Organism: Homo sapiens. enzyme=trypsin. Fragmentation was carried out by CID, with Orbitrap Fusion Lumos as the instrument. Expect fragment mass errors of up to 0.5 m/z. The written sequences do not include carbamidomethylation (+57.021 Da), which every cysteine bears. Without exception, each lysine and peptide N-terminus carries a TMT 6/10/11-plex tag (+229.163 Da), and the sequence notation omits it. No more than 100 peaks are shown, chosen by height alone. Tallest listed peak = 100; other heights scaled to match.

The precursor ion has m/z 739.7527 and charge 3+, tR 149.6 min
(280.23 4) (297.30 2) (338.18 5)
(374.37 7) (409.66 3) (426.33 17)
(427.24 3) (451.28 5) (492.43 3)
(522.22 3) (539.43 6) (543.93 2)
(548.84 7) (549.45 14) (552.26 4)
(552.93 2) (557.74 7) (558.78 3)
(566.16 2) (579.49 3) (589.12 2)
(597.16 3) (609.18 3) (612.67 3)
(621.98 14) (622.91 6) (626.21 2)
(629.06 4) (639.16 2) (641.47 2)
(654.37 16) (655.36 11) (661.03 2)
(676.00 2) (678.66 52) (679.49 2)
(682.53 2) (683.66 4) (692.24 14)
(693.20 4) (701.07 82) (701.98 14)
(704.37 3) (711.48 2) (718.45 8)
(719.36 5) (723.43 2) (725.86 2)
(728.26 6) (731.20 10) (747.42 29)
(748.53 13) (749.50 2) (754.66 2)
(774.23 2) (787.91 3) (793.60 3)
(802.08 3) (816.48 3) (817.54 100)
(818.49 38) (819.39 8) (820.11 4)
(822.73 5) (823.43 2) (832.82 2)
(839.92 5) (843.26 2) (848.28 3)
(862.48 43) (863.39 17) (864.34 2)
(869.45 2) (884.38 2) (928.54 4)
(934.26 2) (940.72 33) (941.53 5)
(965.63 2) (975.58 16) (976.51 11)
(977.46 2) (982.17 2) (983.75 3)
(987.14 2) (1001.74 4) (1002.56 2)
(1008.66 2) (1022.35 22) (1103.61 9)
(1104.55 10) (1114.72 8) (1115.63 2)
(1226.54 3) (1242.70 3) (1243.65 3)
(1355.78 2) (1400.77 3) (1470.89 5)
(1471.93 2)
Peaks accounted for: 338.18 (y2 +YR), 451.28 (y3 +I), 579.49 (y4 +Q), 747.42 (y6 +PA), 862.48 (y7 +D), 975.58 (y8 +L), 1103.61 (y9 +Q), 1400.77 (y12 +PSL), 701.07 (y12^2), 718.45 (b4), 817.54 (b5 +V), 1001.74 (b7 +PS), 1114.72 (b8 +L), 1242.70 (b9 +Q), 621.98 (b9^2), 1355.78 (b10 +L), 678.66 (b10^2), 1470.89 (b11 +D), 820.11 (b13^2 +PA), 940.72 (b15^2 +QI), 1022.35 (b16^2 +Y), 692.24 (y12-H2O^2 or y12-NH3^2), 719.36 (b4+i), 748.53 (y6+i), 818.49 (b5+i), 863.39 (y7+i), 976.51 (y8+i), 1002.56 (b7+i), 1115.63 (b8+i), 1471.93 (b11+i)
Peptide: FLDLVPSLQLDPAQIYR
Estimated confidence: 0.99
Modifications: only the fixed ones
Elemental formula: C101[13C]4H166N23[15N]O28
Theoretical neutral mass: 2216.2408 Da
Mass error: -2.0 ppm
Intensity explained: 65%
Bonds covered: 11 of 16